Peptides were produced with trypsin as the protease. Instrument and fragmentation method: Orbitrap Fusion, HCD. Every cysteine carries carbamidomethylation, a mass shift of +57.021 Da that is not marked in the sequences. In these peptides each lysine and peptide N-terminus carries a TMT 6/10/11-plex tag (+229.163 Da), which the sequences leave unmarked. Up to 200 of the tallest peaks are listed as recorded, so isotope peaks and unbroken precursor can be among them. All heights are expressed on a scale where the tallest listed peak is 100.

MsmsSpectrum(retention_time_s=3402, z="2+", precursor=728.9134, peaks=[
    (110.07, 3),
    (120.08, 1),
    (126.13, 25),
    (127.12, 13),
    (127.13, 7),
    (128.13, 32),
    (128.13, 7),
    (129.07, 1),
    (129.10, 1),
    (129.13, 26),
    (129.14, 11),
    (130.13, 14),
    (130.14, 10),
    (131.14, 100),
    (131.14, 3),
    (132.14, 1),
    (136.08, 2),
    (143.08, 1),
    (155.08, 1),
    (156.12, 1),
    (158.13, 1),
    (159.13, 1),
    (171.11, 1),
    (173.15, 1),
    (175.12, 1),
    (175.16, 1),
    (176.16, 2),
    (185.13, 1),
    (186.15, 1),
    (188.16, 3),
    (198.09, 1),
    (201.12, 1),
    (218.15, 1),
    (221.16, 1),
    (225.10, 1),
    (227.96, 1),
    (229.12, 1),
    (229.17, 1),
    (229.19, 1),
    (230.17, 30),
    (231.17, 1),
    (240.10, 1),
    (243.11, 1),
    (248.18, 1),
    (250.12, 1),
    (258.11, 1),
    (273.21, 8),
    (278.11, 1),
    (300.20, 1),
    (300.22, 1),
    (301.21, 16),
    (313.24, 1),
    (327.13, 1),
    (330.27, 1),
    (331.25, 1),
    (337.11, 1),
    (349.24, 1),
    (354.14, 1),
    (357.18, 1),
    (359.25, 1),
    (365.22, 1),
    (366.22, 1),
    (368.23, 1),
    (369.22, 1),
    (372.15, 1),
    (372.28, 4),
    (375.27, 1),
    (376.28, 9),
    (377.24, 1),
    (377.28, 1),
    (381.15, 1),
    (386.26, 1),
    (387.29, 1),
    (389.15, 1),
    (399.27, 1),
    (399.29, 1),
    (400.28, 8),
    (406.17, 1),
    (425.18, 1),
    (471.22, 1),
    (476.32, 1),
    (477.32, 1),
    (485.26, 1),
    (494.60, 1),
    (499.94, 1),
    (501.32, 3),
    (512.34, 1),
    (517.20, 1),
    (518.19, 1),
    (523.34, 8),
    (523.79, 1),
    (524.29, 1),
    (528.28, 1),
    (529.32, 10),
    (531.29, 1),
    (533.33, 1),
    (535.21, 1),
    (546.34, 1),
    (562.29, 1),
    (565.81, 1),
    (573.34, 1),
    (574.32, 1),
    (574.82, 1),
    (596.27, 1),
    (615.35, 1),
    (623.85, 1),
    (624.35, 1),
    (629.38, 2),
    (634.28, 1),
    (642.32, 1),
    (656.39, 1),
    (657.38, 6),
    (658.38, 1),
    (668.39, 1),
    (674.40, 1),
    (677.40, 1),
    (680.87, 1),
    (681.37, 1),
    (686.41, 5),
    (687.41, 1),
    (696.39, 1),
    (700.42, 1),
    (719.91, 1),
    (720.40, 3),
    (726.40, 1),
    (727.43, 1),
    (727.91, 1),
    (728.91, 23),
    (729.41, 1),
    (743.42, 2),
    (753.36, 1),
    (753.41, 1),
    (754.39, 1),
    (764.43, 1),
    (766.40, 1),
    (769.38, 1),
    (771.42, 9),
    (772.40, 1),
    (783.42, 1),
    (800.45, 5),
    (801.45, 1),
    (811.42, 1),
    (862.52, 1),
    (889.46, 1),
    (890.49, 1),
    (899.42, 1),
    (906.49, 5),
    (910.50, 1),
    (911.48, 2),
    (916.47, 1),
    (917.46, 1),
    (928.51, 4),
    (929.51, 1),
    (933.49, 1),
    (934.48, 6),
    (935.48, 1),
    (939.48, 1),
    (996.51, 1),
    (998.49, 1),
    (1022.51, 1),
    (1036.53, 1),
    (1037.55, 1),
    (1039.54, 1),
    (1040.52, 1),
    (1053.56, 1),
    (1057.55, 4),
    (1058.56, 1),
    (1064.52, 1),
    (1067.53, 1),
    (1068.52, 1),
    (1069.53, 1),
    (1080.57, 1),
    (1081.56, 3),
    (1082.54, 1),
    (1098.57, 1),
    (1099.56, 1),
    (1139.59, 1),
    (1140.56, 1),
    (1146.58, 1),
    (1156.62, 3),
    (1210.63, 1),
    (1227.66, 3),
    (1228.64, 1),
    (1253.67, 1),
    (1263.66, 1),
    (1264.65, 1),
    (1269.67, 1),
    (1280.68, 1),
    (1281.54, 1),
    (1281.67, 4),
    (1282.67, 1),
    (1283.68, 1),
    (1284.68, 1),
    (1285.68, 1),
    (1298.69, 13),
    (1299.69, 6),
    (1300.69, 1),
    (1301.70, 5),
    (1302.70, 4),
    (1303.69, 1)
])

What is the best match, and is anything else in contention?
  AVEQNYFK - 0.99

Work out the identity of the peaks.
reporter ion 131.14, reporter ion 128.13, whole tag 230.17, reporter ion 129.13, reporter ion 126.13, precursor++ 728.91, b1 301.21, reporter ion 130.13, reporter ion 127.12, reporter ion 129.14, reporter ion 130.14, b3 529.32, b5 771.42, y1 376.28, b2 400.28, y2 523.34, a1 273.21, reporter ion 128.13, reporter ion 127.13, b4 657.38, b6 934.48, y4 800.45, y3 686.41, a6 906.49, y6 1057.55, a2 372.28, y5 928.51, reporter ion 131.14, y7 1156.62, b7 1081.56, a3 501.32, precursor-NH3++ 720.40, y5-NH3 911.48, a5 743.42, a4 629.38, Imm-Y 136.08, a7 1053.56, precursor++ iso1 729.41, Imm-F 120.08, y6-H2O 1039.54, y4-NH3 783.42, internal-EQN-H2O 354.14, precursor-H2O++ 719.91, reporter ion iso1 132.14, internal-EQN 372.15, internal-EQ 258.11, internal-QN 243.11, y6-NH3 1040.52, internal-VE 229.12, internal-EQ-H2O 240.10, y7-NH3 1139.59, internal-QNY 406.17, internal-EQNY 535.21, internal-NY-CO 250.12, b5-NH3 754.39, internal-VE-CO 201.12, internal-VEQN 471.22, internal-VEQ 357.18, whole tag iso1 231.17, b5-H2O 753.41, b7-NH3 1064.52, b6-NH3 917.46, y1 iso1 377.28, internal-NYF 425.18, y5 iso1 929.51, y3-H2O 668.39, y1-NH3 359.25, internal-NY 278.11, y3 iso1 687.41, y4 iso1 801.45, b6-H2O 916.47, b4 iso1 658.38, y6 iso1 1058.56

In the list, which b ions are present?
b1, b2, b3, b4, b5, b6 and b7.

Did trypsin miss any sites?
No.

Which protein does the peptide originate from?
Caprin homolog (Capr, Q9I7D3), residues 487 to 494.